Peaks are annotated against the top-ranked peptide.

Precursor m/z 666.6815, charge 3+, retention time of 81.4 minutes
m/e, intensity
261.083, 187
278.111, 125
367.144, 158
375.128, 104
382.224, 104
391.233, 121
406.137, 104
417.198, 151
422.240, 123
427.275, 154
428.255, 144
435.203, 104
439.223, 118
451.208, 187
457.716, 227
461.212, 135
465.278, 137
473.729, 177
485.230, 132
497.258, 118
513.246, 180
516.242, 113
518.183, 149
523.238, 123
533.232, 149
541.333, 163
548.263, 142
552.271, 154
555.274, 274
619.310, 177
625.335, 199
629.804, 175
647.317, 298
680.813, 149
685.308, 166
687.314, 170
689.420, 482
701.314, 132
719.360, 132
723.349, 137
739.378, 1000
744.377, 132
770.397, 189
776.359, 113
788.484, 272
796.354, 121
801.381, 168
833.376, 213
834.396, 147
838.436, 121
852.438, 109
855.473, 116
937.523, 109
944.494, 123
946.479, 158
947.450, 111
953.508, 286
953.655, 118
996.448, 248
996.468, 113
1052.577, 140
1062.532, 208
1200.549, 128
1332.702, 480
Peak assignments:
y_3 +MLK	391.233
y_5 +YA	625.335
y_6 +N	739.378
y_8 +TL	953.508
y_9 +V	1052.577
b_2 +YN	278.111
b_6	647.317
b_8 +AD	833.376
b_2-NH3	261.083
Rank 1: YNANALADIVTLNYAMLK
Confidence in the match: 90%
Modifications: none
Bond coverage: 8 of 17
From protein: Multicopper oxidase, type 3 (Fjoh_3078, A5FFC4)
Residues: 526-543
Species: Flavobacterium johnsoniae
Measured neutral mass: 1997.023 Da

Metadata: Biological source: Flavobacterium johnsoniae. The sample: medium: CYE medium. Protease for the digest: trypsin. The data come from timsTOF Pro.